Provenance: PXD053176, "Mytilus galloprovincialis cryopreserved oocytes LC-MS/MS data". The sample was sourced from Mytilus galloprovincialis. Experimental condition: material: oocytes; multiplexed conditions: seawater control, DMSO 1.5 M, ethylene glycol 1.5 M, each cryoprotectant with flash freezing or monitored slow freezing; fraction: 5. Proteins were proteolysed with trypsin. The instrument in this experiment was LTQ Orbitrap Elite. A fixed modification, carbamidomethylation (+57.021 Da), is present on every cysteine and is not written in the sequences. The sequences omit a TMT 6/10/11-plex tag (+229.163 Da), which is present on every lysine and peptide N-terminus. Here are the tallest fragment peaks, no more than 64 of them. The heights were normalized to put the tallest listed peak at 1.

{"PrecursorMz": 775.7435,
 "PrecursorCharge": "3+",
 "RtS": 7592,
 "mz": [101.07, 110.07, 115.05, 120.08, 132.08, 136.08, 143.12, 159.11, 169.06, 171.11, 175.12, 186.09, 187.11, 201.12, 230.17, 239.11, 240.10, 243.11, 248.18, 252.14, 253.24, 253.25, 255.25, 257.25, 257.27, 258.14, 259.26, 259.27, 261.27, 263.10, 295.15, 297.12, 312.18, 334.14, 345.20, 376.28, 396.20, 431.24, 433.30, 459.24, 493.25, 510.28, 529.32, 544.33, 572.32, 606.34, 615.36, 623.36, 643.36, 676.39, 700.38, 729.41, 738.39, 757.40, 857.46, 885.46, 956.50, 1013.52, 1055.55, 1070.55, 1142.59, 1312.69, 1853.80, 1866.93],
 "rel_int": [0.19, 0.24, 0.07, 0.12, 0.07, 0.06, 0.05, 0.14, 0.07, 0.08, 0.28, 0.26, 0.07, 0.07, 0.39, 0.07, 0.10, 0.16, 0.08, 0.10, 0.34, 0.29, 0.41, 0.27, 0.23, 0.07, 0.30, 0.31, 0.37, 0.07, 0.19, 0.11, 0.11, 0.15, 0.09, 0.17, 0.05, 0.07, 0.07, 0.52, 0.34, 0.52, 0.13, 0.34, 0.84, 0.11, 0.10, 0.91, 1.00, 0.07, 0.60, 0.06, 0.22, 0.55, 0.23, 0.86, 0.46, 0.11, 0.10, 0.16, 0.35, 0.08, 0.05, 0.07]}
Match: DNIAGGQQGLSVAFDLPTHR
Estimated confidence: 0.99
PTMs: only the fixed ones; Formula: C98[13C]4H162N29[15N]O32; Precursor error: +0.5 ppm; Intensity explained: 76%; Backbone bonds with an ion: 17 of 19; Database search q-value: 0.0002; Taxon: Mytilus galloprovincialis; Neutral mass: 2324.209 Da
Fragment annotation: Imm-Q at 101.07; Imm-H at 110.07; GG internal at 115.05; Imm-F at 120.08; GL-CO internal at 143.12; SV-CO internal at 159.11; GL internal at 171.11; y1 at 175.12; GQ internal at 186.09; SV internal at 187.11; LS internal at 201.12; cleaved tag at 230.17; TH internal at 239.11; GGQ internal at 243.11; GLS internal at 258.14; FD internal at 263.10; y2-NH3 at 295.15; y2 at 312.18; AFD internal at 334.14; b1 at 345.20; y3-NH3 at 396.20; a2 at 431.24; b2 at 459.24; y4-NH3 at 493.25; y4 at 510.28; a3 at 544.33; b3 at 572.32; y5-NH3 at 606.34; a4 at 615.36; y5 at 623.36; b4 at 643.36; b5 at 700.38; a6 at 729.41; y6 at 738.39; b6 at 757.40; a7 at 857.46; b7 at 885.46; y8 at 956.50; b8 at 1013.52; y9 at 1055.55; b9 at 1070.55; y10 at 1142.59; y12 at 1312.69